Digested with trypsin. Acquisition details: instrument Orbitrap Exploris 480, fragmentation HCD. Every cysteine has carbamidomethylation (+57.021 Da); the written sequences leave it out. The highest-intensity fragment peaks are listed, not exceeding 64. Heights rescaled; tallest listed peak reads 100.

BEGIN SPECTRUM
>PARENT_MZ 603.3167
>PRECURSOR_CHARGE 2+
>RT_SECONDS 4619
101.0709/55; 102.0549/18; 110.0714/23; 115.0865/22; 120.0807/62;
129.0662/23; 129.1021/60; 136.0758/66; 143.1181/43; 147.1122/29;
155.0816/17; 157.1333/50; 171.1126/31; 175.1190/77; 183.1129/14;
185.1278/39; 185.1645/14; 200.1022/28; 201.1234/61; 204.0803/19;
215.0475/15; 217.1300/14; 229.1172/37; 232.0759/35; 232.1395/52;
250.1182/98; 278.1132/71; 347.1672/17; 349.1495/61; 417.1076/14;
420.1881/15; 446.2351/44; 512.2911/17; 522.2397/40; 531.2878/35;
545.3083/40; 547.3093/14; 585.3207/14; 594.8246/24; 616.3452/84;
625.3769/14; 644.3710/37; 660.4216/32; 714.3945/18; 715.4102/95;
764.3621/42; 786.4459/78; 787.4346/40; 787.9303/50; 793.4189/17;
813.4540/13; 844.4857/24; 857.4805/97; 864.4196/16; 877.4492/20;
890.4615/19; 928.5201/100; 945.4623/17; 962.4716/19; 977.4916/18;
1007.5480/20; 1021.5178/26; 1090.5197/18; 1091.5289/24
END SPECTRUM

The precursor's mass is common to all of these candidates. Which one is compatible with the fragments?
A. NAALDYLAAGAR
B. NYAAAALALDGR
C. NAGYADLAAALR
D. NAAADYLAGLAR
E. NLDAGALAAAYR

Result: B, NYAAAALALDGR. In terms of matched b and y ions, the counts are 1 for A, 12 for B, 1 for C, 1 for D and 1 for E.

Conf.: 0.99
Peaks accounted for: 928.52 y10; 250.12 a2; 857.48 y9; 715.41 y7; 786.45 y8; 175.12 y1; 278.11 b2; 136.08 Y immonium; 349.15 b3; 232.14 y2; 644.37 y6; 531.29 y5; 347.17 y3; 420.19 b4